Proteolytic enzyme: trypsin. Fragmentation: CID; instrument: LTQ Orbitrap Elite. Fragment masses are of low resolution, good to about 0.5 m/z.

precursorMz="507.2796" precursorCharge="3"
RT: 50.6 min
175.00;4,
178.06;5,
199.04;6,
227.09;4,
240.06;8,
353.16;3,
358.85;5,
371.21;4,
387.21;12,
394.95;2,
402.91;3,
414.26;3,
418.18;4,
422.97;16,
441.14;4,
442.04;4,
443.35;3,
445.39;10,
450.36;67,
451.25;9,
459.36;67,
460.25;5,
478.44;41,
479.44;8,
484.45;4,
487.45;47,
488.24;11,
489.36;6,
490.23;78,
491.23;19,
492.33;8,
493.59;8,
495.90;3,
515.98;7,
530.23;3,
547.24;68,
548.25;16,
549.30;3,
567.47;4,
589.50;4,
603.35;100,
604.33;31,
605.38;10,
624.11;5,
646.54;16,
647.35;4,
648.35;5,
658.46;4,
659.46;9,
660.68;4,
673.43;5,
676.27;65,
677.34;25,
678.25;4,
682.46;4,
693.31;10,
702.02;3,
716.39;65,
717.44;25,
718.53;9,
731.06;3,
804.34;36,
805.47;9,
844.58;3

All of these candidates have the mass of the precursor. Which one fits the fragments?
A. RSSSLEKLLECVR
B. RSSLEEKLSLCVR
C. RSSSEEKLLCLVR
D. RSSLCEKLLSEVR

Pick C, RSSSEEKLLCLVR. Matches (b and y ions) = 8 for A, 7 for B, 20 for C and 17 for D.

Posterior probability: 99%
Annotation:
603.35	y5
490.23	y4
547.24	b5
459.36	b8^2
450.36	b8-H2O^2
676.27	b6
716.39	y6
487.45	y8^2
804.34	b7
604.33	y5 iso1
717.44	y6 iso1
677.34	b6 iso1
491.23	y4 iso1
422.97	y7^2
548.25	b5 iso1
387.21	y3
805.47	b7 iso1
358.85	y6^2
418.18	b4
175.00	y1
227.09	b2-NH3
682.46	y12^2
530.23	b5-NH3
844.58	y7